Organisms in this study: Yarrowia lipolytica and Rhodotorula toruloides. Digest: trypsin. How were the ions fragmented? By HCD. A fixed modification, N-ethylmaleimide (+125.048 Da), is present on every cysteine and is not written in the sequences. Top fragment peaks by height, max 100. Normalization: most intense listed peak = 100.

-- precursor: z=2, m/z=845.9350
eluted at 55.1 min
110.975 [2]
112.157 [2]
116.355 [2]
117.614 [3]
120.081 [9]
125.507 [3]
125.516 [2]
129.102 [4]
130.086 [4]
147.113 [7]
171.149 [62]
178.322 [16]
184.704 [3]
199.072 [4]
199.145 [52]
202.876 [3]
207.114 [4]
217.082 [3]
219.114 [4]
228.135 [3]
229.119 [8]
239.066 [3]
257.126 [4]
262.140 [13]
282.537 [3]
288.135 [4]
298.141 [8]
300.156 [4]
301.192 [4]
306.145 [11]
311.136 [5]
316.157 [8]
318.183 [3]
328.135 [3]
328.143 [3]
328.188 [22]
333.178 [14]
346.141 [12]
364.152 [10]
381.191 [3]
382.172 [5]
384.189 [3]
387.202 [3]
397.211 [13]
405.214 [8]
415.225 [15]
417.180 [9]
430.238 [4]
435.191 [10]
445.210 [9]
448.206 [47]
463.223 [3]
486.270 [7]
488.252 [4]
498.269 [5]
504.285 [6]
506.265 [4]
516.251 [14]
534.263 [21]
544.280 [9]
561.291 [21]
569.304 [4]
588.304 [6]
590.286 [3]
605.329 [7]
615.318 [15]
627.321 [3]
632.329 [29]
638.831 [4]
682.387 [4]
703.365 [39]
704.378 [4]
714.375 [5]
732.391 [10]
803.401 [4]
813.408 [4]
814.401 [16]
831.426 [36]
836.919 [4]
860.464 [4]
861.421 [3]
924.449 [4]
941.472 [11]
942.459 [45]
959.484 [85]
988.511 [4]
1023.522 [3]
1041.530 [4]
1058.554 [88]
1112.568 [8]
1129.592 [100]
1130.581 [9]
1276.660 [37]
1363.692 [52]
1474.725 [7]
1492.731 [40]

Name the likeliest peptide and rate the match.
VVESFAVQQAAIDADK, probability 99%

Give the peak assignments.
120.081 (immonium F); 129.102 (y1-H2O); 130.086 (y1-NH3); 147.113 (y1); 171.149 (a2); 199.072 (int(ES-H2O)); 199.145 (b2); 217.082 (int(ES)); 219.114 (int(FA)); 228.135 (int(VQ)); 229.119 (int(VE)); 257.126 (int(QQ)); 262.140 (y2); 288.135 (int(SFA-H2O)); 300.156 (int(AID)); 306.145 (int(SFA)); 318.183 (int(FAV)); 328.188 (b3); 333.178 (y3); 346.141 (int(ESF-H2O)); 364.152 (int(ESF)); 397.211 (b4-H2O); 405.214 (int(SFAV)); 415.225 (b4); 435.191 (int(ESFA)); 448.206 (y4); 463.223 (int(VESF)); 544.280 (b5-H2O); 561.291 (y5); 615.318 (b6-H2O); 632.329 (y6); 638.831 (y12++); 703.365 (y7); 732.391 (b7); 813.408 (y8-H2O); 814.401 (y8-NH3); 831.426 (y8); 860.464 (b8); 941.472 (y9-H2O); 942.459 (y9-NH3); 959.484 (y9); 988.511 (b9); 1041.530 (b10-H2O); 1058.554 (y10); 1112.568 (b11-H2O); 1129.592 (y11); 1130.581 (b11); 1276.660 (y12); 1363.692 (y13); 1474.725 (y14-H2O); 1492.731 (y14)

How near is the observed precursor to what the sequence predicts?
Computed m/z 845.9360, giving -1.1 ppm error.

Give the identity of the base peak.
m/z 1129.592 = y11; the last 11 residues (AVQQAAIDADK), charge 1+.

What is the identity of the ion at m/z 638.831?
The peak at m/z 638.831 comes from y12++, that is, the last 12 residues (FAVQQAAIDADK), charge 2+.

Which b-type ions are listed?
b2, b3, b4, b7, b8, b9 and b11.